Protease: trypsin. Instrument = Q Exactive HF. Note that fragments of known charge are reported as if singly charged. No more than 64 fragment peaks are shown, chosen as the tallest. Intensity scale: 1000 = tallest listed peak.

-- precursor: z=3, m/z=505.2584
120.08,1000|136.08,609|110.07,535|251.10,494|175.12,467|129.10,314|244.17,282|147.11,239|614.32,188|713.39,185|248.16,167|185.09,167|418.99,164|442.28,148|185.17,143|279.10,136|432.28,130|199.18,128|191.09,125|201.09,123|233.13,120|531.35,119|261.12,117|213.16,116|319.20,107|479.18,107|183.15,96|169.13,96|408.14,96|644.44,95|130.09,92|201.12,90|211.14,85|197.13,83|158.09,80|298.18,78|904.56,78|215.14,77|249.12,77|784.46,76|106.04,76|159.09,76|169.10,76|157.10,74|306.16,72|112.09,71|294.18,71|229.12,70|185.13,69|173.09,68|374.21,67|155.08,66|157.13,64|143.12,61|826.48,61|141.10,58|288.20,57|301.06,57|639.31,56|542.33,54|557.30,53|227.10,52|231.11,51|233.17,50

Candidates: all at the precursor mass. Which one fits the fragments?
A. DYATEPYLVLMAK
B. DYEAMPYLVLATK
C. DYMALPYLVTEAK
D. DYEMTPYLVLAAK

Answer: B

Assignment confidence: very high, 99%
Peaks accounted for:
147.11: y(1)
248.16: y(2)
319.20: y(3)
432.28: y(4)
531.35: y(5)
644.44: y(6)
904.56: y(8)
279.10: b(2)
408.14: b(3)
479.18: b(4)
129.10: y(1)-H2O
130.09: y(1)-NH3
251.10: a(2)
374.21: int PYL
136.08: Y immonium